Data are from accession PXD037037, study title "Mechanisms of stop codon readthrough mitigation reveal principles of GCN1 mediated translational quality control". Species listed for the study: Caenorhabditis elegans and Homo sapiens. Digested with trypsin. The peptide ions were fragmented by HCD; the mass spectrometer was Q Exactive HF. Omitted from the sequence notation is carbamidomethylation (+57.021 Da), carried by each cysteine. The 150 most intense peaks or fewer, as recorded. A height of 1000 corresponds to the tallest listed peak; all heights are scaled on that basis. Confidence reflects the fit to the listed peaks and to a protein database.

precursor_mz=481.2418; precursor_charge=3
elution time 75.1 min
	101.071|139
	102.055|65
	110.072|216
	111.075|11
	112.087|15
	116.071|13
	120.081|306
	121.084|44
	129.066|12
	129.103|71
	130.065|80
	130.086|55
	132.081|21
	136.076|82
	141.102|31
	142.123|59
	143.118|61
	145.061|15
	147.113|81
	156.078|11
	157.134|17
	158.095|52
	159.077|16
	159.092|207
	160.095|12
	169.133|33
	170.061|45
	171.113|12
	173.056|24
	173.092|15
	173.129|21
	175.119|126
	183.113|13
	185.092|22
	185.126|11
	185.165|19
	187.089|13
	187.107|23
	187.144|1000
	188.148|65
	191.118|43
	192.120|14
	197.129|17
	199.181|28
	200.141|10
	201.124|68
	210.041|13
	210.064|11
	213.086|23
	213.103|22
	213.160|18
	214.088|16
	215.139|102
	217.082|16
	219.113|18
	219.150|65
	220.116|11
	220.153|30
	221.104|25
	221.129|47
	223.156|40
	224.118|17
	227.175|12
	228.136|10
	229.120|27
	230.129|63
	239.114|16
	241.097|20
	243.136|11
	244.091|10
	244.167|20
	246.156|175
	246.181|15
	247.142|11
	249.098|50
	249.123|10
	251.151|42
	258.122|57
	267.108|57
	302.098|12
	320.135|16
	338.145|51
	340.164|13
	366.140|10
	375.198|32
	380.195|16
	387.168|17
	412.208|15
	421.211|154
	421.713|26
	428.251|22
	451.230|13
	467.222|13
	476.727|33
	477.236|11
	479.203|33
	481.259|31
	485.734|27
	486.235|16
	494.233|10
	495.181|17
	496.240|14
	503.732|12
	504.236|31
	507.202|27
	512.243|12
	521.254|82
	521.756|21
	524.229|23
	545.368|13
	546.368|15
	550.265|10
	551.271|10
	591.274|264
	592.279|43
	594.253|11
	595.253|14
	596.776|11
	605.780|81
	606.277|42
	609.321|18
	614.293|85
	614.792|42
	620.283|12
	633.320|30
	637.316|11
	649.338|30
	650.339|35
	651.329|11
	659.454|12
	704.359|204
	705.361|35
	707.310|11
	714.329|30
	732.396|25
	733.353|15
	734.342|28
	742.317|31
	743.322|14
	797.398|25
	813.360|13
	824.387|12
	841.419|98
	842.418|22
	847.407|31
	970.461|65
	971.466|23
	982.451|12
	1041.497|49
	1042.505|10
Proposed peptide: TIWAEHLSEEAR 99%
PTMs: none
Molecular formula: C63H96N18O21
Theoretical neutral mass: 1440.6997 Da
Matched intensity: 61%
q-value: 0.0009
Taxon: Caenorhabditis elegans
Peak annotations: 102.055 Imm-E, 110.072 Imm-H, 111.075 Imm-H iso1, 112.087 Imm-R-NH3, 158.095 y1-NH3, 159.092 Imm-W, 160.095 Imm-W iso1, 173.129 LS-CO internal, 175.119 y1, 183.113 LS-H2O internal, 187.144 a2, 188.148 a2 iso1, 197.129 b2-H2O, 201.124 LS internal, 215.139 b2, 217.082 SE internal, 223.156 HL-CO internal, 230.129 WA-CO internal, 239.114 EH-CO internal, 246.156 y2, 249.098 EH-H2O internal, 251.151 HL internal, 258.122 WA internal, 267.108 EH internal, 320.135 AEH-H2O internal, 338.145 AEH internal, 375.198 y3, 380.195 EHL internal, 387.168 WAE internal, 412.208 y7-H2O^2+, 421.211 y7^2+, 421.713 y7^2+ iso1, 451.230 AEHL internal, 467.222 EHLS internal, 476.727 y8-H2O^2+, 485.734 y8^2+, 486.235 y4-H2O, 512.243 y9-H2O^2+, 521.254 y9^2+, 521.756 y9^2+ iso1, 524.229 WAEH internal, 591.274 y5, 592.279 y5 iso1, 605.780 y10-NH3^2+, 606.277 y10-NH3^2+ iso1, 614.293 y10^2+, 614.792 y10^2+ iso1, 704.359 y6, 705.361 y6 iso1, 824.387 y7-NH3, 841.419 y7, 842.418 y7 iso1, 970.461 y8, 971.466 y8 iso1, 1041.497 y9, 1042.505 y9 iso1